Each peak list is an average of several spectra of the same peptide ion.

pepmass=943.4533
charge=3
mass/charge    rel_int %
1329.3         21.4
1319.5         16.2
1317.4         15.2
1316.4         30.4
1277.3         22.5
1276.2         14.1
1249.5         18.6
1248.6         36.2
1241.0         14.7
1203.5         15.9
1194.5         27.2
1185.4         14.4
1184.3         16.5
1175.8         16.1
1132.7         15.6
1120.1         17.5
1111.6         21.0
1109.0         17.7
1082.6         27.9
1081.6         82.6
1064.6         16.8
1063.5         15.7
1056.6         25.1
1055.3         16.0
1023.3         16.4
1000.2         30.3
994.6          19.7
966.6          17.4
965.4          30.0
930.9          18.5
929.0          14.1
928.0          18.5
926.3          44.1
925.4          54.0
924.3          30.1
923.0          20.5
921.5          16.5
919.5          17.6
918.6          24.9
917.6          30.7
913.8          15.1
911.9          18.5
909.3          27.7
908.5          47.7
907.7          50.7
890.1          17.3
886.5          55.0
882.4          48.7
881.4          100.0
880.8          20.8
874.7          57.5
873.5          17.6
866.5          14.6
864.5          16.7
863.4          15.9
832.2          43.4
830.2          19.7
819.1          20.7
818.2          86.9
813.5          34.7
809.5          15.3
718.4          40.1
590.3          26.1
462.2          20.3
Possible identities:
1) MQAQNSAVQGGMIGNFISIYQQEGTR (confident)
Molecular formula: C119H190N36O40S2 | Theoretical neutral mass: 2827.3381 Da | Bond coverage: 12 of 25 | From protein: Kidney mitochondrial carrier protein 1 (Slc25a30, Q5PQM9) | Organism: Rattus norvegicus
Fragment assignments: {"y4": 462.2, "y5": 590.3, "y6": 718.4, "y7": 881.4, "y8": 994.6, "y9": 1081.6, "y10": 1194.5, "y14(2+)": 813.5, "y16(2+)": 907.7, "y18(2+)": 1000.2, "b8": 830.2, "b12": 1203.5, "b16(2+)": 818.2, "b17(2+)": 874.7, "b22(2+)": 1184.3, "b23(2+)": 1248.6, "b24(2+)": 1277.3, "y7-H2O": 863.4, "y9-H2O": 1063.5, "y9-NH3": 1064.6, "y7 isotope": 882.4, "y9 isotope": 1082.6}

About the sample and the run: The sample was taken from Rattus norvegicus. Peptides were fragmented with CID. Fragment m/z values are accurate only to about 0.5.